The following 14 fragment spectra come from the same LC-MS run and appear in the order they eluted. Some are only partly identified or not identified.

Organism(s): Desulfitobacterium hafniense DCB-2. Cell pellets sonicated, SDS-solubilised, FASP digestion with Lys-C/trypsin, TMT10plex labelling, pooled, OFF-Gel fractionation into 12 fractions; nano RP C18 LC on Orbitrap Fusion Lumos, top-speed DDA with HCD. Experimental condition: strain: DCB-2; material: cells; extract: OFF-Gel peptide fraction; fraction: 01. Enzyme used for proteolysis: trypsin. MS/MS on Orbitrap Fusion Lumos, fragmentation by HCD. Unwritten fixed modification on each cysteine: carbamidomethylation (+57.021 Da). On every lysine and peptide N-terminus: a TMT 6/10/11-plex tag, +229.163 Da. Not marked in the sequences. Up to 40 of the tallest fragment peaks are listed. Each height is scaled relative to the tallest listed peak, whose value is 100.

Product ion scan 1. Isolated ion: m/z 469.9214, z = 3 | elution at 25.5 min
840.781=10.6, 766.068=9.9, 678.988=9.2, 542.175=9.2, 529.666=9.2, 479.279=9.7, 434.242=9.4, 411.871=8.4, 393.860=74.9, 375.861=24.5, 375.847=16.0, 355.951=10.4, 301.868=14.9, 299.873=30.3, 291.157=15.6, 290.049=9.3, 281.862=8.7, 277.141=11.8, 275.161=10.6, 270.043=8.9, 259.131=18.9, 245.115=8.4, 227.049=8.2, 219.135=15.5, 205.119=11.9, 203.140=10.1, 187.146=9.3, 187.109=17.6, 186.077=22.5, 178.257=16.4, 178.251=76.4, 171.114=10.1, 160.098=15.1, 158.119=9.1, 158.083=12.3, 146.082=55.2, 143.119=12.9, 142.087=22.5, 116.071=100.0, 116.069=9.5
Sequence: none found

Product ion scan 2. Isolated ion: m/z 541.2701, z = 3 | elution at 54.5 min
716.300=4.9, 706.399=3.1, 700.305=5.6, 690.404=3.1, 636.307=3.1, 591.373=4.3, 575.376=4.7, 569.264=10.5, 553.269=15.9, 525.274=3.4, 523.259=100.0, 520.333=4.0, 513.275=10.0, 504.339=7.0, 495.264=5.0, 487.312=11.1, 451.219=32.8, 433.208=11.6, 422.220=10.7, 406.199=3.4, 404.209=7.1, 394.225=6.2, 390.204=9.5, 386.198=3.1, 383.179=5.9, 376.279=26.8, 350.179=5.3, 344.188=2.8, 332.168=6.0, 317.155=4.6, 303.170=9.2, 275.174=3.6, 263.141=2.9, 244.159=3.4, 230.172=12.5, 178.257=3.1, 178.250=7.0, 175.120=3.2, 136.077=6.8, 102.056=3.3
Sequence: unknown

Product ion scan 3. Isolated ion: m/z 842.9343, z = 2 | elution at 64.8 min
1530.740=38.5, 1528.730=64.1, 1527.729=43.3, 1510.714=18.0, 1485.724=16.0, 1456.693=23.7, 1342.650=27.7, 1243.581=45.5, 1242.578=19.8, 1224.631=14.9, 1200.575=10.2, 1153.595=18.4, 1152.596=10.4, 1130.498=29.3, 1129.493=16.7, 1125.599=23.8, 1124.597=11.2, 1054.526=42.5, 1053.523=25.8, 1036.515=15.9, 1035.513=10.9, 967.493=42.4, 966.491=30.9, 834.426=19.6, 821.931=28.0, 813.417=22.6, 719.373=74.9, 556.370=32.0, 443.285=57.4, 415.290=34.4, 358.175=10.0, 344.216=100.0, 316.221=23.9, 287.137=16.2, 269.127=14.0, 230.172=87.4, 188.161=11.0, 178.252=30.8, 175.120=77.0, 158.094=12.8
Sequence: none found

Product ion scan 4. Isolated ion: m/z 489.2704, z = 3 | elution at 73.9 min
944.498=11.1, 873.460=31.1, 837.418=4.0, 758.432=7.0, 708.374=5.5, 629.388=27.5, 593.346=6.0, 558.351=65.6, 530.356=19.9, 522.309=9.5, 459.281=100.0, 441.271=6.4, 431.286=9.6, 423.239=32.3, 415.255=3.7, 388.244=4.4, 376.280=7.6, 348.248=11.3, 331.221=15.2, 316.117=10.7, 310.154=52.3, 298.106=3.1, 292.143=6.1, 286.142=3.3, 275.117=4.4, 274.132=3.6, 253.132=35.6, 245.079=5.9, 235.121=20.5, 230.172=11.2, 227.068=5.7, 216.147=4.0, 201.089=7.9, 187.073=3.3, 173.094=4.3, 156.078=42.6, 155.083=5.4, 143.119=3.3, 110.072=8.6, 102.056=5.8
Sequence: none found

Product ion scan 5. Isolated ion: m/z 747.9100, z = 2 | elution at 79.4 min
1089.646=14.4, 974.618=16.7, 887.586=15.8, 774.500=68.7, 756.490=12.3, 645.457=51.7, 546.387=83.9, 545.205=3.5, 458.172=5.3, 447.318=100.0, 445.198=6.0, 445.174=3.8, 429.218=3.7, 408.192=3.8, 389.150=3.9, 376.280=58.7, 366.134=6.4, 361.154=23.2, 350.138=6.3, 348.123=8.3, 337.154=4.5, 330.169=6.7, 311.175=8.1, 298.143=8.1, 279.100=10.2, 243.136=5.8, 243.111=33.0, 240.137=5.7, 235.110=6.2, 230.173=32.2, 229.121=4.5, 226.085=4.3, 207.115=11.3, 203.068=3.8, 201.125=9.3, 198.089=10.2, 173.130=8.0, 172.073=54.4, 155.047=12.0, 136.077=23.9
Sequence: no confident match

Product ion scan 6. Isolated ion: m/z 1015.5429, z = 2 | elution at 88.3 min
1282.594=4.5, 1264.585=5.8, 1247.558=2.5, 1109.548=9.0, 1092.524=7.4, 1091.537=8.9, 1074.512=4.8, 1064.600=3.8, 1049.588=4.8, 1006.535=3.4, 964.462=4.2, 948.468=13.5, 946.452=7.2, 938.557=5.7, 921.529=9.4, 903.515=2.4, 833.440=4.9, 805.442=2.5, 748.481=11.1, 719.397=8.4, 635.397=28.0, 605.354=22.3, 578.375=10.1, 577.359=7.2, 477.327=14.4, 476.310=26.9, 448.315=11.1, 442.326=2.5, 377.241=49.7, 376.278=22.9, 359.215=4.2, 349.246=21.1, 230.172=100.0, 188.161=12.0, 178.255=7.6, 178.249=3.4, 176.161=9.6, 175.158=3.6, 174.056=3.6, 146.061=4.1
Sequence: no peptide assigned

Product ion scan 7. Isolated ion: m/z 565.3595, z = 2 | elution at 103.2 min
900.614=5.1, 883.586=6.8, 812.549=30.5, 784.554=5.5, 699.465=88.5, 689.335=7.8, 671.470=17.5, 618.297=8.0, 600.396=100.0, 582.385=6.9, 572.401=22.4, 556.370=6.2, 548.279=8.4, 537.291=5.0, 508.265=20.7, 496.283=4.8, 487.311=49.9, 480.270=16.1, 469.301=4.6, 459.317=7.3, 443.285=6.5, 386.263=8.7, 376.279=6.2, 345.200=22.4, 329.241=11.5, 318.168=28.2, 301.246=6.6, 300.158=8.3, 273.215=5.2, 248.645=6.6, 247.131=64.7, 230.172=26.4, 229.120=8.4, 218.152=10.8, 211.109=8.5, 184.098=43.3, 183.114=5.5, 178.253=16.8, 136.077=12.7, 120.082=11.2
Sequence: unknown

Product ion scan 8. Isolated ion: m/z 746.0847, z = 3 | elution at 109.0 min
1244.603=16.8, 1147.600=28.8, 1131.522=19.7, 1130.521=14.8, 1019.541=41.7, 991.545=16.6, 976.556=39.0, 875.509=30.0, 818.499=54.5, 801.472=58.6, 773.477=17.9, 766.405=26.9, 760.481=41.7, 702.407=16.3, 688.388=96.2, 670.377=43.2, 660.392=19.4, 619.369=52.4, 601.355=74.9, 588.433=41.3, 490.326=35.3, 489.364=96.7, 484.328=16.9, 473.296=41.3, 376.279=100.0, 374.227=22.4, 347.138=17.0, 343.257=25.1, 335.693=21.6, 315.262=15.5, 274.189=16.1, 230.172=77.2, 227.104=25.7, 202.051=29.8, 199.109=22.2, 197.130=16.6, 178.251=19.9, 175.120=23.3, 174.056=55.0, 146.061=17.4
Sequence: unknown

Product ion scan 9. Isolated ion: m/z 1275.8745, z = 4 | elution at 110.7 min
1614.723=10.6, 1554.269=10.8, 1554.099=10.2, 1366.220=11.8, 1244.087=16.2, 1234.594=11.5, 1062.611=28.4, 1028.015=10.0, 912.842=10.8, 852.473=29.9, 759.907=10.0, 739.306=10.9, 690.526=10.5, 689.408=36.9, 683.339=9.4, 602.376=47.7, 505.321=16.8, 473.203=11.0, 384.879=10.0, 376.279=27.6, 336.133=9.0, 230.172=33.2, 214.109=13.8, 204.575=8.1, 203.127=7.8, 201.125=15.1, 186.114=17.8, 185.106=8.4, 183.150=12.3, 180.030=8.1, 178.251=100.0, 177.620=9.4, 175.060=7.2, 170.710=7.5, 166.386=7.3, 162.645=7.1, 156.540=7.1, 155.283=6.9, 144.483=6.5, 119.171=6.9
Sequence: unknown

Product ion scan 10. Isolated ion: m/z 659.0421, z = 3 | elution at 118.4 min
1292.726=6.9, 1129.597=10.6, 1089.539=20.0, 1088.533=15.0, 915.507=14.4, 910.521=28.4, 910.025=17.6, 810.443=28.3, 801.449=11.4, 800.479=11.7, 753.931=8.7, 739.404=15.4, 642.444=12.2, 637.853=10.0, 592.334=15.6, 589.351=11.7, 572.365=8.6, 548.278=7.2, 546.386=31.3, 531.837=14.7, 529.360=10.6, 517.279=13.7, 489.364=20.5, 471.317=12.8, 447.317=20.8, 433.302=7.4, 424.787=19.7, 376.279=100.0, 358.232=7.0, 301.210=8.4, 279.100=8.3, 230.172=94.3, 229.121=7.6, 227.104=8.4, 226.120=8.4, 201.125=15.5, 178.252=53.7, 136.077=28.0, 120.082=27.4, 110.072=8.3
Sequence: NFTFAYDIDLGLK
Conf.: 0.98
Monoisotopic mass: 1974.0868 Da | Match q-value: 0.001 | From protein: Formate--tetrahydrofolate ligase 2 (fhs2, Q24ZZ8)
Fragment matches:
120.082 → immonium F
136.077 → immonium Y
230.172 → intact tag
376.279 → y(1)+
489.364 → y(2)+
529.360 → y(3)-NH3+
546.386 → y(3)+
592.334 → b(3)+
642.444 → y(4)-NH3+
739.404 → b(4)+
810.443 → b(5)+
1088.533 → b(7)+
1089.539 → b(7)+ isotope

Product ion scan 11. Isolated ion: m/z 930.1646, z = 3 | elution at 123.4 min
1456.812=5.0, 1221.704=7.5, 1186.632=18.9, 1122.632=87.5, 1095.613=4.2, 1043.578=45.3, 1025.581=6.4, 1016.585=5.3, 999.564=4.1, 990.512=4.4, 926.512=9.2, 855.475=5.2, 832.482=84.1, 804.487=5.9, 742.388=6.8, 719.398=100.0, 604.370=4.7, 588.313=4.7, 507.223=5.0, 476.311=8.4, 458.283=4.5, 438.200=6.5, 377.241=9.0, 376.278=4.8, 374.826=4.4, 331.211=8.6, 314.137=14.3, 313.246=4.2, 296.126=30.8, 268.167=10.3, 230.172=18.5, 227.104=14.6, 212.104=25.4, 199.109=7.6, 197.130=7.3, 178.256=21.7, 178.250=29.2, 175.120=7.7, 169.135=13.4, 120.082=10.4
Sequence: FVGADIPNPESFVPVAIAM[Oxidation]GAEGVR
Conf.: 0.90
Monoisotopic mass: 2787.4468 Da | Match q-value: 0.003 | From protein: Sulfoacetaldehyde acetyltransferase (Dhaf_4634, B8FXN4)
Fragment matches:
120.082 → immonium F
169.135 → internal VP-CO
175.120 → y(1)+
197.130 → internal VP
199.109 → internal PE-CO
212.104 → internal PN
227.104 → internal PE
230.172 → intact tag
268.167 → internal PVA
296.126 → internal PES-H2O
314.137 → internal PES
331.211 → y(3)+
377.241 → b(1)+
438.200 → internal PNPE
476.311 → b(2)+
588.313 → y(6)+
604.370 → b(4)+
719.398 → b(5)+
742.388 → y(8)-CH4SO+
804.487 → a(6)+
832.482 → b(6)+
855.475 → y(9)-CH4SO+
926.512 → y(10)-CH4SO+
990.512 → y(10)+
1025.581 → y(11)-CH4SO+
1043.578 → b(8)+
1122.632 → b(9)-H2O+
1186.632 → y(12)+
1221.704 → y(13)-CH4SO+

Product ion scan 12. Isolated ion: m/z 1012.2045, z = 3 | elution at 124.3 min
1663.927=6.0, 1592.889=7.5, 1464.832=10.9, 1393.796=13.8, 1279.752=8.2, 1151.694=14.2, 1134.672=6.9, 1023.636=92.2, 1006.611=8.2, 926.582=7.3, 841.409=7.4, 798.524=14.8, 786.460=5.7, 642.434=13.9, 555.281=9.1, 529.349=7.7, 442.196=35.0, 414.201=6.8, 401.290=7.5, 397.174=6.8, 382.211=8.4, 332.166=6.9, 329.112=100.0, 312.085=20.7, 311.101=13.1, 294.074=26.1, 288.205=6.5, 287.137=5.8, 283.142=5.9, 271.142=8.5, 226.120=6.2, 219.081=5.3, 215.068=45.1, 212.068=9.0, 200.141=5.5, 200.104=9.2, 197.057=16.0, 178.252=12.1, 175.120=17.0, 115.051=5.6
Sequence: no reliable match

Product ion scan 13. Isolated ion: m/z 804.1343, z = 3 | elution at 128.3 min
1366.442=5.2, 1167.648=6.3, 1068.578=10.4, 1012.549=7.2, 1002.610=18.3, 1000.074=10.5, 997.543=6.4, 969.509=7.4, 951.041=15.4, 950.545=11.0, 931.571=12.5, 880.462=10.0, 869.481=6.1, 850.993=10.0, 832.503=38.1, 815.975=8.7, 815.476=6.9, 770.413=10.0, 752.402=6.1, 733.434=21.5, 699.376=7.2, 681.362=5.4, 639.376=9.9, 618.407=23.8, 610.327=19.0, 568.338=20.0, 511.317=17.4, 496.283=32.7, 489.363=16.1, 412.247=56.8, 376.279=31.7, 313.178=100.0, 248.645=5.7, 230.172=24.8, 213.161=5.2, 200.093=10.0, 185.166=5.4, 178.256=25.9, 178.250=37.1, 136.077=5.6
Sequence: unassigned

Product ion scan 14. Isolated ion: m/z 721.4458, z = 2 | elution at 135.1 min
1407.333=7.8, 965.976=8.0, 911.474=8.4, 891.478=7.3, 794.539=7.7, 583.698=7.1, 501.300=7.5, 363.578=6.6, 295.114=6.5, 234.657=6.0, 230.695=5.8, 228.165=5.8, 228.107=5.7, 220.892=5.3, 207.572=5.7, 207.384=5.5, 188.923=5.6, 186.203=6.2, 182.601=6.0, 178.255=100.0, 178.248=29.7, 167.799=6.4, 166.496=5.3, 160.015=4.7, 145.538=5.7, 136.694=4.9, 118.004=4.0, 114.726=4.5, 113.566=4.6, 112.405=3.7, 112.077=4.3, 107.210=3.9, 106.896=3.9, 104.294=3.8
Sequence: no confident match